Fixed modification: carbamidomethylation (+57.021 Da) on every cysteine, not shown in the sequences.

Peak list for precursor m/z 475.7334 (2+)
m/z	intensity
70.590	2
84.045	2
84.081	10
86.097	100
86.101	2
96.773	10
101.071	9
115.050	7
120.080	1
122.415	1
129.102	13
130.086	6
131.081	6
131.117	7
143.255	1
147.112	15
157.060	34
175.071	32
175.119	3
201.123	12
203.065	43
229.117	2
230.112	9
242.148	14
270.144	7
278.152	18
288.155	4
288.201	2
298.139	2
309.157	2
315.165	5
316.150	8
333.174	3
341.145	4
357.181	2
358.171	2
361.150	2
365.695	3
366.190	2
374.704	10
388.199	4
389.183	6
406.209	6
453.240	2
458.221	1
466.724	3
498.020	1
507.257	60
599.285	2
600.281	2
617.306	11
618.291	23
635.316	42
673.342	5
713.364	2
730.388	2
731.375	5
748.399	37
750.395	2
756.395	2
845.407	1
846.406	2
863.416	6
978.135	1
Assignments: 84.045 [Imm-Q-NH3] | 84.081 [Imm-K-NH3] | 86.097 [Imm-L/I] | 101.071 [Imm-Q] | 129.102 [y1-H2O+] | 130.086 [y1-NH3+] | 147.112 [y1+] | 175.071 [a2+] | 201.123 [internal DL-CO] | 203.065 [b2+] | 229.117 [internal DL] | 230.112 [internal QT] | 242.148 [internal LQ] | 278.152 [y2+] | 288.155 [a3+] | 298.139 [b3-H2O+] | 309.157 [y5-H2O++] | 316.150 [b3+] | 358.171 [internal QTQ] | 361.150 [internal TQM] | 365.695 [y6-H2O++] | 366.190 [y6-NH3++] | 374.704 [y6++] | 388.199 [y3-H2O+] | 389.183 [y3-NH3+] | 406.209 [y3+] | 458.221 [internal DLQT] | 466.724 [precursor-H2O++] | 507.257 [y4+] | 617.306 [y5-H2O+] | 618.291 [y5-NH3+] | 635.316 [y5+] | 730.388 [y6-H2O+] | 731.375 [y6-NH3+] | 748.399 [y6+] | 845.407 [y7-H2O+] | 846.406 [y7-NH3+]
Assignment: SDLQTQMK (99%)
PTMs: none; Formula: C38H67N11O15S; Monoisotopic mass: 949.4539 Da; Matched intensity: 81%; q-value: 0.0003; Residues the ladder does not order: S1-D2

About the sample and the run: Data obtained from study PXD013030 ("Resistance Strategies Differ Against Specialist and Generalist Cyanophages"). The sample: organism: Synechococcus; treatment: cyanophage infection. Digested with trypsin. Mass spectrometer: Q Exactive. Fragmentation method: HCD.